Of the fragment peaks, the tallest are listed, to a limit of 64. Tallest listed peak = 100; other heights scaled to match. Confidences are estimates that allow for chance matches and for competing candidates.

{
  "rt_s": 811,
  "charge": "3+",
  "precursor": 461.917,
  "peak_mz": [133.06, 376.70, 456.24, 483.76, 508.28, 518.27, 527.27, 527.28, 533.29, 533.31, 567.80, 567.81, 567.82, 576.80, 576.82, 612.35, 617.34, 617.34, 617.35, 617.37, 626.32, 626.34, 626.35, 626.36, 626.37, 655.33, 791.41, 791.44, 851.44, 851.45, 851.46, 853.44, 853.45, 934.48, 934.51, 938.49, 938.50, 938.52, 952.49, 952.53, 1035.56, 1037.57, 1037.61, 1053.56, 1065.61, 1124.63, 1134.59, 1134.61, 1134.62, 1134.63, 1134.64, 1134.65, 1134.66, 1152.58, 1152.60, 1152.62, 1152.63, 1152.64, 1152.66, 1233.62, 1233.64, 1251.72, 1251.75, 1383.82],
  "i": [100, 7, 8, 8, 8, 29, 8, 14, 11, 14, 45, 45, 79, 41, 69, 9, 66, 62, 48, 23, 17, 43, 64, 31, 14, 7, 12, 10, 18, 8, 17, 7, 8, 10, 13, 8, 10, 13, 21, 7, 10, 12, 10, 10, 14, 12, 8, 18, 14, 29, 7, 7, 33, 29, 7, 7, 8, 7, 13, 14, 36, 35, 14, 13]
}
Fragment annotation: y1 at 133.06, y5 at 533.29, b7 at 851.45, b8 at 952.49, b9 at 1065.61, b10 at 1152.62, b10^2 at 576.82, b11 at 1251.72, b11^2 at 626.35, b8-H2O at 934.48, b10-H2O at 1134.61, b10-H2O^2 at 567.81, b11-H2O at 1233.64, b11-H2O^2 at 617.34, a10 at 1124.63, precursor-NH3^3 at 456.24
Candidate peptides:
#1 VPFHRVDTISVN - 0.90
Modifications: none
Molecular formula: C62H98N18O18
Bonds covered: 5 of 11
Order not shown by the fragments: V1-D7

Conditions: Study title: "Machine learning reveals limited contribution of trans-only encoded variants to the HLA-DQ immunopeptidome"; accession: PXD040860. Origin (species): Homo sapiens. Sample conditions: run type: fraction series; strain: IHW09093; material: HLA-homozygous B lymphoblastoid cells; medium: RPMI with 15% fetal bovine serum and sodium pyruvate; extract: HLA-DQ-bound peptides (SPVL3 antibody affinity eluate); fraction: RP-HPLC fraction 19. Keep in mind that nobody digested this sample with a protease before measuring it. Data were collected on TripleTOF 5600.